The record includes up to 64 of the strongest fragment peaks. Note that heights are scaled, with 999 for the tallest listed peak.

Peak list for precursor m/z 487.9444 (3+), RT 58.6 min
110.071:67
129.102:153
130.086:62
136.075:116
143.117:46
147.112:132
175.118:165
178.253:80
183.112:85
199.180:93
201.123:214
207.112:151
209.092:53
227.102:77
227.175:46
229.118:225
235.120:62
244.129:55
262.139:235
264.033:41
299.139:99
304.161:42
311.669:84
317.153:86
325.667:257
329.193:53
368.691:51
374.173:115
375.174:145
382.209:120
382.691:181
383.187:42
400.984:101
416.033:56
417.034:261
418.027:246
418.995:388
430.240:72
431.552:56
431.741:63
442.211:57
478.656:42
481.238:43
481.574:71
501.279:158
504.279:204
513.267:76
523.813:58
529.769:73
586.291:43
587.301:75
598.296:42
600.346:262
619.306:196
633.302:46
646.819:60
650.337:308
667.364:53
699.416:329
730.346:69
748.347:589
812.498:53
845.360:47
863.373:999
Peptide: KDTAPHIVVATPGR, probability 99%
Modified residues: none; Calculated mass: 1460.8100 Da; Cleavages seen: 11 of 13; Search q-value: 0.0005; Observed mass: 1460.811 Da; Order not fixed by the main ion series: T3-A4, P12-G13
Peak identities:
H immonium	110.071
y1	175.118
y4-NH3^2	207.112
b2-NH3	227.102
b2	244.129
b6-NH3^2	317.153
b6^2	325.667
y3	329.193
b7^2	382.209
y4	430.240
b8^2	431.741
y5	501.279
b5	513.267
y10^2	523.813
y6	600.346
b6-NH3	633.302
y13^2	667.364
y7	699.416
y8	812.498

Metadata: enzyme=trypsin. Method used for fragmentation: HCD.